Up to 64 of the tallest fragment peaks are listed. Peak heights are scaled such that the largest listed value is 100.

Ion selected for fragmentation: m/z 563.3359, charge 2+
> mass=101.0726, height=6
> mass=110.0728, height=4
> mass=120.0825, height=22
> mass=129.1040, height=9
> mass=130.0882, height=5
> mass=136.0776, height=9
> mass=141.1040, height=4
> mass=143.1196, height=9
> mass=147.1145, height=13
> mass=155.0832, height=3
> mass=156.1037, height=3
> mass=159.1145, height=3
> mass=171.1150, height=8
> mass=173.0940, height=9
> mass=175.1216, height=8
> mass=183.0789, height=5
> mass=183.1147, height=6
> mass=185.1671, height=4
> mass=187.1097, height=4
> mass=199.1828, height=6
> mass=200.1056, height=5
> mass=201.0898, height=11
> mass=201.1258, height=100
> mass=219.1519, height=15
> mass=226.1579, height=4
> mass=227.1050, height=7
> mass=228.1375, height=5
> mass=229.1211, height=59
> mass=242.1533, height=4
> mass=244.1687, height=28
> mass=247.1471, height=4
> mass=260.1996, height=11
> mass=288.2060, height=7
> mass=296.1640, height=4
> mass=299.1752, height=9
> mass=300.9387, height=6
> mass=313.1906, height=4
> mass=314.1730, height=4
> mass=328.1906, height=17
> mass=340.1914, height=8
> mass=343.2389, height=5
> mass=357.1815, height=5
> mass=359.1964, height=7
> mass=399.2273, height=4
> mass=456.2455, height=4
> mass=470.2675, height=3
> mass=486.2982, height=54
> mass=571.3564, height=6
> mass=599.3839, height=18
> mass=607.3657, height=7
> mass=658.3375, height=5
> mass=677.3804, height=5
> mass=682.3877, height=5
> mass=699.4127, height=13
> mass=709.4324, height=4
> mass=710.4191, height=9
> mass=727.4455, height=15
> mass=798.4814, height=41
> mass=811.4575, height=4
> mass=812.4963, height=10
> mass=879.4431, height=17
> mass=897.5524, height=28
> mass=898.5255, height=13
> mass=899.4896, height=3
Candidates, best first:
#1 DIVAQLPEIK 0.99
PTMs: none
Theoretical neutral mass: 1124.6441 Da
Intensity explained: 61%
Bonds covered: 7 of 9
Precursor neutral mass: 1124.657 Da
Stretches of unproven order: D1-I2, P7-E8
Peak identities: imm. Q at 101.0726 | y1-H2O at 129.1040 | y1-NH3 at 130.0882 | internal VA-CO at 143.1196 | y1 at 147.1145 | internal VA at 171.1150 | internal AQ at 200.1056 | a2 at 201.1258 | internal PE at 227.1050 | b2 at 229.1211 | internal QL at 242.1533 | y2 at 260.1996 | internal VAQ at 299.1752 | internal AQL at 313.1906 | b3 at 328.1906 | internal LPE at 340.1914 | b4 at 399.2273 | y4 at 486.2982 | y5 at 599.3839 | y6-H2O at 709.4324 | y6-NH3 at 710.4191 | y6 at 727.4455 | y7 at 798.4814 | y8 at 897.5524

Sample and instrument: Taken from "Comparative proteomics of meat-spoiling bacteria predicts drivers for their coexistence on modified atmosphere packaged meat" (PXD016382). Sample details: material: bacterial cells; medium: meat simulation medium; time: exponential growth phase. The enzyme used for digestion was trypsin. Fragmentation was carried out by HCD, with Q Exactive HF-X as the instrument.